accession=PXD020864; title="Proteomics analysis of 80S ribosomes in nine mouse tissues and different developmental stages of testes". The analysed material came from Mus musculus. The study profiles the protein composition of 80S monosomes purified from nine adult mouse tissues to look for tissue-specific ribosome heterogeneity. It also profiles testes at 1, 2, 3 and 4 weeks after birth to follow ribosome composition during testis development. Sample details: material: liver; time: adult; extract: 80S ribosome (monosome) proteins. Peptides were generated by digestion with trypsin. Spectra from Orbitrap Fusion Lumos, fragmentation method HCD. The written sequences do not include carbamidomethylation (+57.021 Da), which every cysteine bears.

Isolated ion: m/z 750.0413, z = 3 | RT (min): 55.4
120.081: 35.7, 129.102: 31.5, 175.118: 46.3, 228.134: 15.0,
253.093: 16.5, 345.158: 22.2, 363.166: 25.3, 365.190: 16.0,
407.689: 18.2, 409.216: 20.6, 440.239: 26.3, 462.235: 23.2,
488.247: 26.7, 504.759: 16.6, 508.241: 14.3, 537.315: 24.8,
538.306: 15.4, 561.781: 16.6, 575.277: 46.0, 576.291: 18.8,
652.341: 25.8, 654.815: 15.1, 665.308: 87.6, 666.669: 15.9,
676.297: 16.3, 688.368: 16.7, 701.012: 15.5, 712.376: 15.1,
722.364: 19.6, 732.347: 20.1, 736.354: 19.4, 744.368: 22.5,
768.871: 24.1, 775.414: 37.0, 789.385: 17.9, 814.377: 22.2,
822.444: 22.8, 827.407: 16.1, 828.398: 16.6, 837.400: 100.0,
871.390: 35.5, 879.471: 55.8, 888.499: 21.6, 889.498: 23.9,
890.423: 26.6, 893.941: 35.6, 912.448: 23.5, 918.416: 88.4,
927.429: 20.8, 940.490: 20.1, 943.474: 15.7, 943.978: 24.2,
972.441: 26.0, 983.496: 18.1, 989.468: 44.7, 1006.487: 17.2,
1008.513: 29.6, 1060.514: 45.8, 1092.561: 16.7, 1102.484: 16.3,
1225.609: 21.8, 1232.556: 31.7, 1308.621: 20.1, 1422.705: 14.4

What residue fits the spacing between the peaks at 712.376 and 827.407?
Gap: 115.031 | Match: aspartate (D) | Residue mass: 115.027

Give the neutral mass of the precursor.
Computed: 2247.102 Da. Method: (m/z − 1.00728) × 3.

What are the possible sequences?
  FSQVLHDIGENEGGIDKFSR - 0.90

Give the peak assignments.
837.400 y15(2+)
879.471 y8
175.118 y1
120.081 F immonium
893.941 y16(2+)
1008.513 y9
440.239 y8(2+)
652.341 y5
363.166 b3
537.315 y4
943.978 y17(2+) 13C
768.871 y14(2+)
462.235 b4
822.444 y7
744.368 parent-NH3(3+)
345.158 b3-H2O
409.216 y3
940.490 b8
1308.621 y12
828.398 y15-H2O(2+)
504.759 y9(2+)
561.781 y10(2+)
253.093 HD internal
827.407 b7
943.474 y17(2+)
701.012 y19(3+)
712.376 b6
654.815 y12(2+)
228.134 QV internal